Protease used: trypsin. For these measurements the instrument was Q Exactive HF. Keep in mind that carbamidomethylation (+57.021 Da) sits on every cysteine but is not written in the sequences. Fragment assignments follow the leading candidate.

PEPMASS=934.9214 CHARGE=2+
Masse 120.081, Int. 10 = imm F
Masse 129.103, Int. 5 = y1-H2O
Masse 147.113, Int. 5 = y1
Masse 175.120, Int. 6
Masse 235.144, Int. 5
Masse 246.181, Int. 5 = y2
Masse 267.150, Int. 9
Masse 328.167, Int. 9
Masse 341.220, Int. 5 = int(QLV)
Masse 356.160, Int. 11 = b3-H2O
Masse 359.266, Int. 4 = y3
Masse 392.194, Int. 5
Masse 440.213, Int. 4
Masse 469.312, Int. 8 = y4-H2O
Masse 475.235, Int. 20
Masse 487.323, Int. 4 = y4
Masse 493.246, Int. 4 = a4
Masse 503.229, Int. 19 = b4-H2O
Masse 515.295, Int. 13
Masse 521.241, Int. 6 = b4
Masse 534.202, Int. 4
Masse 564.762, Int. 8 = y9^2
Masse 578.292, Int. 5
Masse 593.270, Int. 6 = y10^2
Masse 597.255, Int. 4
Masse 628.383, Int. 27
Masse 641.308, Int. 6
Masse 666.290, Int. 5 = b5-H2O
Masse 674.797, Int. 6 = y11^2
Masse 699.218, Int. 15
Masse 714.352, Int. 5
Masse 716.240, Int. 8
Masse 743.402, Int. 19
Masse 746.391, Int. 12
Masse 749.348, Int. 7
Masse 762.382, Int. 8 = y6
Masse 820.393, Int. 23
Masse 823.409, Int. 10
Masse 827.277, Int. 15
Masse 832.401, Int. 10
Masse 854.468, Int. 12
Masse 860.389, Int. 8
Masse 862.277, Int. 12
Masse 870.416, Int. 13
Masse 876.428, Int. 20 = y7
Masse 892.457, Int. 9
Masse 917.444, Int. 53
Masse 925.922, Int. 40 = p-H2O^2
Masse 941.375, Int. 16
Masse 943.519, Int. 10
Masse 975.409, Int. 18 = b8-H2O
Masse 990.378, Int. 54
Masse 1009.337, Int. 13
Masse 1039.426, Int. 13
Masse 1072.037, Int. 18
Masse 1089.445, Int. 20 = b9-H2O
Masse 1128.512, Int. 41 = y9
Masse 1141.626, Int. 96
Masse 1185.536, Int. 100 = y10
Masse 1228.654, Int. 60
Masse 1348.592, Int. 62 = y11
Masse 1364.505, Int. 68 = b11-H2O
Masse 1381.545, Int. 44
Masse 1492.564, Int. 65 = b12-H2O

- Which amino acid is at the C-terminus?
  K, lysine.

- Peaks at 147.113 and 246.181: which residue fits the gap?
  The gap amounts to 99.068; the matching residue is valine (V) at residue mass 99.068.

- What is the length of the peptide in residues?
  It contains 15 residues.

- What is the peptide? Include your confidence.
  1. EPFFYGHDNCDQLVK	confident

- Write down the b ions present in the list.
  b4.

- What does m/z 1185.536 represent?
  m/z 1185.536 is assigned as y10, that is, the last 10 residues (GHDNCDQLVK), charge 1+.